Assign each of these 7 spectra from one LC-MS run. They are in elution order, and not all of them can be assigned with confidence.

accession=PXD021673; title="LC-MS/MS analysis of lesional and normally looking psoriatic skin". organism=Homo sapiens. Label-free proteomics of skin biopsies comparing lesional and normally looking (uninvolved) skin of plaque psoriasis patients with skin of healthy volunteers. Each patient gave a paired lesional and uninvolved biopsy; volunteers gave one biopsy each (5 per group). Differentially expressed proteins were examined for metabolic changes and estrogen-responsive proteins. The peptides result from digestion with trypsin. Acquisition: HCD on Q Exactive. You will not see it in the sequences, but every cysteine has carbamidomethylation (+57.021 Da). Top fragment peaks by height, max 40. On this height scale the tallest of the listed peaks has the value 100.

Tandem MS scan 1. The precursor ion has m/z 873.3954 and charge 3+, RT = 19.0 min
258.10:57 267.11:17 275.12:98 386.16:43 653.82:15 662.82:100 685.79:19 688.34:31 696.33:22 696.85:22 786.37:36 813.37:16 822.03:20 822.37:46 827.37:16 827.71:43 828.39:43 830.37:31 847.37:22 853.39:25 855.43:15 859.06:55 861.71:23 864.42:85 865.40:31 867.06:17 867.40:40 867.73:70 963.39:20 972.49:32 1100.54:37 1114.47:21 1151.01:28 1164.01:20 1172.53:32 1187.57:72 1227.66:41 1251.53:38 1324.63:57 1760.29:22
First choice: HHEASSQADSSR[Deamidated]HSQVGQGQSSGPR - 0.40
Interpreted peaks: 267.11 = int. HE, 275.12 = b2, 386.16 = b3-H2O, 653.82 = y13-H2O(2+), 662.82 = y13(2+), 688.34 = y7, 827.71 = y24(3+), 828.39 = y16(2+), 867.40 = parent-H2O(3+), 867.73 = parent-NH3(3+), 963.39 = b9, 972.49 = y10, 1100.54 = y11, 1164.01 = y23-NH3(2+), 1172.53 = y23(2+), 1187.57 = y12, 1324.63 = y13

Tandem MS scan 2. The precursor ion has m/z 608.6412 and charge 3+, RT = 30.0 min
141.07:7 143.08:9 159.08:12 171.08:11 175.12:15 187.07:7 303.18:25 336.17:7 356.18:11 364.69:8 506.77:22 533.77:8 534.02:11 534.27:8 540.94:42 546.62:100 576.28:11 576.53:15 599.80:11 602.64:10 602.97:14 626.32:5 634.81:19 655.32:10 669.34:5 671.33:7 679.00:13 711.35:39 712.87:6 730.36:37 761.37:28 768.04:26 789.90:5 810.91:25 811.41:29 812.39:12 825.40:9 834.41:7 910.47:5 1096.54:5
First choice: GEP[Oxidation]GLRGEIGNPGRDGAR - 0.35
Interpreted peaks: 143.08 = int. P[Oxidation]G-CO, 159.08 = a2, 171.08 = int. P[Oxidation]G, 175.12 = y1, 187.07 = b2, 303.18 = y3, 356.18 = y7-NH3(2+), 364.69 = y7(2+), 506.77 = y10(2+), 546.62 = y16(3+), 599.80 = y12(2+), 602.64 = parent-H2O(3+), 602.97 = parent-NH3(3+), 626.32 = b6, 669.34 = y13-NH3(2+), 711.35 = y7-NH3, 761.37 = b15(2+), 810.91 = y16-NH3(2+), 811.41 = y16-NH3(2+) 13C, 812.39 = b8, 825.40 = b17(2+), 1096.54 = b11

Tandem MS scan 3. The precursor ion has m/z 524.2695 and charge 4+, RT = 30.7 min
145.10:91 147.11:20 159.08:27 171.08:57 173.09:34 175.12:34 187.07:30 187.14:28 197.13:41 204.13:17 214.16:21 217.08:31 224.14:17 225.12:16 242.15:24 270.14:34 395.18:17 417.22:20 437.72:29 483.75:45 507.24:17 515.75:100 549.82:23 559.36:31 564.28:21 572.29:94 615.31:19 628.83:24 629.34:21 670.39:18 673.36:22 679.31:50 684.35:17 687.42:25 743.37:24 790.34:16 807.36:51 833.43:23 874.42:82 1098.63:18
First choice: TATDEAYKDPSNLQGKVQK picked at isotope +1 - 0.90
Modified residues: none | Elemental formula: C89H145N25O33 | Monoisotopic mass: 2092.0437 Da
Interpreted peaks: 145.10 = a2, 147.11 = y1, 173.09 = b2, 549.82 = y10(2+), 559.36 = y5, 670.39 = y6-NH3, 687.42 = y6, 1098.63 = y10

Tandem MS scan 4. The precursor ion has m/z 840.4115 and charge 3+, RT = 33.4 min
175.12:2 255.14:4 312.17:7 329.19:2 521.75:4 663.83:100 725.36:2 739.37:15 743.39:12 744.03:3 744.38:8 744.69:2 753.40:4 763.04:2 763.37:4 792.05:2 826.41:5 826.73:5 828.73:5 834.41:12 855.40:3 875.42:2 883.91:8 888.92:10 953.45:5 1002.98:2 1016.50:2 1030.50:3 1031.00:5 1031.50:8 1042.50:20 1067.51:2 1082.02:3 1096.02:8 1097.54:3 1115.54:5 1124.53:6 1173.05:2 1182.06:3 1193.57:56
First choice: GASGPAGVRGPNGDAGRP[Oxidation]GEP[Oxidation]GLMGPR - 0.40
Interpreted peaks: 175.12 = y1, 255.14 = y2-NH3, 312.17 = y3-NH3, 521.75 = y10(2+), 663.83 = y13(2+), 739.37 = b17(2+), 743.39 = y7, 753.40 = b9, 834.41 = parent-H2O(3+), 855.40 = y17(2+), 883.91 = y18(2+), 888.92 = b20(2+), 953.45 = y19-NH3(2+), 1002.98 = y20-NH3(2+), 1030.50 = b23(2+), 1031.00 = y21-H2O(2+), 1031.50 = y21-NH3(2+), 1042.50 = y10, 1096.02 = b24(2+), 1124.53 = b25(2+), 1173.05 = b26(2+), 1193.57 = b14

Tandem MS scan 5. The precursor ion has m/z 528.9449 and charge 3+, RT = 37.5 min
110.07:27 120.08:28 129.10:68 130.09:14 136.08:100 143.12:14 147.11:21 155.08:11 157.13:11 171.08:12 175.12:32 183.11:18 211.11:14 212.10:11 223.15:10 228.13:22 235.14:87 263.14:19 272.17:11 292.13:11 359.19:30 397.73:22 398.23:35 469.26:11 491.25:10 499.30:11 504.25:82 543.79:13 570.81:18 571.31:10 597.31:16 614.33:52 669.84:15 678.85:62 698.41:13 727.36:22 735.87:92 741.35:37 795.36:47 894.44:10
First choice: LNESHRLHQFFR picked at isotope +1 - 0.99
Modified residues: none | Elemental formula: C71H106N24O18 | Monoisotopic mass: 1582.8117 Da
Interpreted peaks: 110.07 = immonium H, 120.08 = immonium F, 175.12 = y1, 211.11 = b2-NH3, 228.13 = b2, 469.26 = y3, 570.81 = y8(2+), 597.31 = y4, 614.33 = y9(2+), 669.84 = y10-H2O(2+), 678.85 = y10(2+), 727.36 = y11-NH3(2+), 735.87 = y11(2+)

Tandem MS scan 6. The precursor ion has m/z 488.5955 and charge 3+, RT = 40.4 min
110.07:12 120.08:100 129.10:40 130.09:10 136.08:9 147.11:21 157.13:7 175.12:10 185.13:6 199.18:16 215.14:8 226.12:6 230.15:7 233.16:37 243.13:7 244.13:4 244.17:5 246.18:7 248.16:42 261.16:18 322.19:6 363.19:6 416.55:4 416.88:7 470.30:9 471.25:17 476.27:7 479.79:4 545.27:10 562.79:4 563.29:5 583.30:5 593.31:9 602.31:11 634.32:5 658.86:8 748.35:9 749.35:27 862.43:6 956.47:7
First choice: FLEQQN[Deamidated]KVLDTK - 0.40; or FLEQQ[Deamidated]NKVLDTK - 0.30; or FLEQ[Deamidated]QNKVLDTK - 0.25
These differ only in where the modification sits.
Interpreted peaks (first sequence): 120.08 = immonium F, 129.10 = y1-H2O, 130.09 = y1-NH3, 147.11 = y1, 215.14 = int. LE-CO, 230.15 = y2-H2O, 233.16 = a2, 243.13 = int. LE, 244.13 = int. N[Deamidated]K, 248.16 = y2, 261.16 = b2, 363.19 = y3, 471.25 = int. QN[Deamidated]KV, 476.27 = y4, 593.31 = y10-H2O(2+), 602.31 = y10(2+), 658.86 = y11(2+)

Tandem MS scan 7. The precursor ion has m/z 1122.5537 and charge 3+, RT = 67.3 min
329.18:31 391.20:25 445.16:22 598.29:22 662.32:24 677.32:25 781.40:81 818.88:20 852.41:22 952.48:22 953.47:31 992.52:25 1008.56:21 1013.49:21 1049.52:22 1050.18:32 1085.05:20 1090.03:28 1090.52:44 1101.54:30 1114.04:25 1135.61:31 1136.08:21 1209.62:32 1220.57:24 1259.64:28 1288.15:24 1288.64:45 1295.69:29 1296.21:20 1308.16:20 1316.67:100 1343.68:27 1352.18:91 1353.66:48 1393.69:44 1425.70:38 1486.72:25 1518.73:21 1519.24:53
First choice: SLQWM[Oxidation]AGGTFTGEALQYTRDQLLPPSPNNR picked at isotope +1 - 0.90
Modified residues: oxidation on M5 | Elemental formula: C147H226N42O47S | Monoisotopic mass: 3363.6306 Da
Interpreted peaks: 329.18 = b3, 391.20 = y7(2+), 781.40 = y7, 1085.05 = y19(2+), 1259.64 = y22(2+), 1288.15 = y23(2+), 1308.16 = y24-NH3(2+), 1316.67 = y24(2+), 1352.18 = y25(2+), 1393.69 = y26-CH4SO(2+), 1425.70 = y26(2+), 1518.73 = y27(2+), 1519.24 = y27(2+) 13C